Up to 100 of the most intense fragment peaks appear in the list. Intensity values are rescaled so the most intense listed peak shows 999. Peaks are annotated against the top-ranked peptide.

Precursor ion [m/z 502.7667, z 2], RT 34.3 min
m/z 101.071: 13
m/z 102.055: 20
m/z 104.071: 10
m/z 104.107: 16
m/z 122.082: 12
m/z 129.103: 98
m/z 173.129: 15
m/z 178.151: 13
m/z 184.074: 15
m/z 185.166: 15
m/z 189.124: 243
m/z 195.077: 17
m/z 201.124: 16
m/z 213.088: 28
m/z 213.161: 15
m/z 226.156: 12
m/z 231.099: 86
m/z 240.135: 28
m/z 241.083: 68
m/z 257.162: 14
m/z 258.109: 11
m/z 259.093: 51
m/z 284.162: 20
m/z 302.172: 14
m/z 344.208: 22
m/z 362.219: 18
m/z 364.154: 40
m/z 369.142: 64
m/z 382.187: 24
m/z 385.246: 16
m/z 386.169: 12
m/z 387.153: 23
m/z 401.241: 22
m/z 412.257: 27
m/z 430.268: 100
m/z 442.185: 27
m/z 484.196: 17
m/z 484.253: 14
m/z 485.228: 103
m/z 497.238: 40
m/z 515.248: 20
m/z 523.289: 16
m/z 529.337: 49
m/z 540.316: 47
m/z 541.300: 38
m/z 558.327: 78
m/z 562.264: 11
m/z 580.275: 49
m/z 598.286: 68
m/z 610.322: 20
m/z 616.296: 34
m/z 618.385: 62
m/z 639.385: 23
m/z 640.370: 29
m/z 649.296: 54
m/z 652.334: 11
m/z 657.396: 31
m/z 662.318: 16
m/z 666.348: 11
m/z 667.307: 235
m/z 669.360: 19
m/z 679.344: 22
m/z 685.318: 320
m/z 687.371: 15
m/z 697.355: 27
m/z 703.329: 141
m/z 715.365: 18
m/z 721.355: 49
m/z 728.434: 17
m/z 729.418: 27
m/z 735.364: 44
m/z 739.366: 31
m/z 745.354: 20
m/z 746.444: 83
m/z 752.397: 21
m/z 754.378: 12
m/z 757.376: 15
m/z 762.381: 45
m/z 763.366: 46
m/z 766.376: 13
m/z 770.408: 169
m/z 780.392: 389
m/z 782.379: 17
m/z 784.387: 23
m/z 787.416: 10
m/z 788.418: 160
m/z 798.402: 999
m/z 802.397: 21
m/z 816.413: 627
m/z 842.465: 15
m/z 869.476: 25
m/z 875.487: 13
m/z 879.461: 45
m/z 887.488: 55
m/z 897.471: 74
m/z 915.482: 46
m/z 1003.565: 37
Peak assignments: 798.402 -> b7-18, 816.413 -> b7, 685.318 -> b6-18, 189.124 -> y2, 788.418 -> a7, 703.329 -> b6, 430.268 -> int(KTSL), 231.099 -> a2, 746.444 -> y7, 897.471 -> b8-18, 598.286 -> b5-18, 241.083 -> b2-18, 369.142 -> b3-18, 618.385 -> y6, 887.488 -> a8, 259.093 -> b2, 915.482 -> b8, 497.238 -> b4-18, 616.296 -> b5, 729.418 -> y7-17, 387.153 -> b3, 401.241 -> int(TSLV), 102.055 -> a1, 284.162 -> int(TSL-18), 515.248 -> b4, 728.434 -> y7-18, 201.124 -> int(SL), 173.129 -> int(SL-28), 213.161 -> int(LV), 185.166 -> int(LV-28), 302.172 -> int(TSL), 257.162 -> int(QK), 101.071 -> imm(Q), 875.487 -> y8, 258.109 -> int(EQ)
Putative peptide: EEQKTSLVA (0.99)
Formula: C42H73N11O17
Calculated monoisotopic mass: 1003.5186 Da
Error: +0.3 ppm
Intensity explained: 60%
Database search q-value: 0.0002
Protein's organism: Homo sapiens
Neutral mass: 1003.519 Da

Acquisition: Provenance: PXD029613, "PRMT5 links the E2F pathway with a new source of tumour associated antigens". Taxon: Homo sapiens. The sample: strain: HCT116; material: colon cancer cells. The workflow contained no protease digestion step. Instrument used: Orbitrap Fusion Lumos.